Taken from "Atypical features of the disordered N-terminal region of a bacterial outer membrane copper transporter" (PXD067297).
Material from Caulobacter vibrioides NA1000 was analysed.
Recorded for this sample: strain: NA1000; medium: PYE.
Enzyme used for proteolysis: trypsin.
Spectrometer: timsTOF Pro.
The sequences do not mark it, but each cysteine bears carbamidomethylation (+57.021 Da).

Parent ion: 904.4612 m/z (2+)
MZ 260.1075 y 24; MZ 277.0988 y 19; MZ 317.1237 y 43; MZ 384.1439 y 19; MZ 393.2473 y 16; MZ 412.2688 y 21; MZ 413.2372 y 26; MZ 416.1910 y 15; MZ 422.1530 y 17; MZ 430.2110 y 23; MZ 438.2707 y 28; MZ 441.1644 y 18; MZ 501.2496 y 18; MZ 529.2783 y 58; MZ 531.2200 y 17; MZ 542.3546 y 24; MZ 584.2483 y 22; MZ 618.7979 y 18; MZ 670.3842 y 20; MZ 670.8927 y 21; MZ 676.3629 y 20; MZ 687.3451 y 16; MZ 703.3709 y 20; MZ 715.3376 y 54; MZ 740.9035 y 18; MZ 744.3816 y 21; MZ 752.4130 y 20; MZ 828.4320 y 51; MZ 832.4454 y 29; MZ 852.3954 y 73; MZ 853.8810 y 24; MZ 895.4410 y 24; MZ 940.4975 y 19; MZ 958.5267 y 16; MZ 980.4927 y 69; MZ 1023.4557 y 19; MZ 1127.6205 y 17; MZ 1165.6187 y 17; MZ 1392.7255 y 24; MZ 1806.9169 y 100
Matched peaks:
277.0988	y2
852.3954	y7
980.4927	y8
1392.7255	y12
317.1237	b3
416.1910	b4
529.2783	b5
715.3376	b7
828.4320	b8
422.1530	y3-H2O
676.3629	b13-NH3^2
687.3451	a7
895.4410	p-H2O^2
260.1075	CV internal
413.2372	IDAI internal
430.2110	GCVI internal
Potential peptides: {"VGCVIDAIKPTLTYEE": "90%"}
Mods: only the fixed ones
Elemental formula: C80H130N18O27S
Monoisotopic mass: 1806.9074 Da
Precursor error: +0.3 ppm
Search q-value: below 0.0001
Protein: Uncharacterized protein (CCNA_01026, A0A0H3C6A8)
Position in protein: 108-123
Specificity: one end was not made by the enzyme